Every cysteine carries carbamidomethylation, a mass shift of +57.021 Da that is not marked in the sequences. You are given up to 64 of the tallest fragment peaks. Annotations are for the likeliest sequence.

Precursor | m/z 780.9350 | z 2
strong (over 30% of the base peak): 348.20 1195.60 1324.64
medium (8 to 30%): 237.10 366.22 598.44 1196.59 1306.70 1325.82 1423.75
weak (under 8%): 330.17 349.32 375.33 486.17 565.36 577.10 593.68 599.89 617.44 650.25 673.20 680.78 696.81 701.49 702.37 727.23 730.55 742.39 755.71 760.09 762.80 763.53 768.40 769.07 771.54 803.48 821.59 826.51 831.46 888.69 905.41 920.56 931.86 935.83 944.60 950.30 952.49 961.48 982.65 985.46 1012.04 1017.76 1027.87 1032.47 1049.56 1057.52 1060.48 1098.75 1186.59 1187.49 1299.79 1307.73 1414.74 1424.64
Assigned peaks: 375.33 is y3, 1098.75 is y10, 1195.60 is y11, 598.44 is y11 2+, 1324.64 is y12, 1423.75 is y13, 237.10 is b2, 366.22 is b3, 831.46 is b8, 944.60 is b9, 1057.52 is b10, 1186.59 is b11, 1299.79 is b12, 1414.74 is b13, 1306.70 is y12-H2O, 348.20 is b3-H2O, 1187.49 is b11 isotope, 1196.59 is y11 isotope, 1325.82 is y12 isotope, 1424.64 is y13 isotope
Sequence: HVEPPLSALLELDK
Certainty: very strong, 99%
Modifications: none
Mass error: -0.3 ppm
Intensity explained: 81%
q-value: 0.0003
Source protein: Acetyl-CoA carboxylase 2 (ACC2, B9FK36)
Protein positions: 1335-1348
Stretches of unproven order: P5-A8

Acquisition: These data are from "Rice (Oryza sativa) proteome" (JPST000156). The sample derives from Oryza sativa. Sample details: material: undifferentiated cultured cells; extract: tryptic digest. The sample was digested using trypsin. Acquisition was done on LTQ Orbitrap. Fragment masses are of low resolution, good to about 0.5 m/z.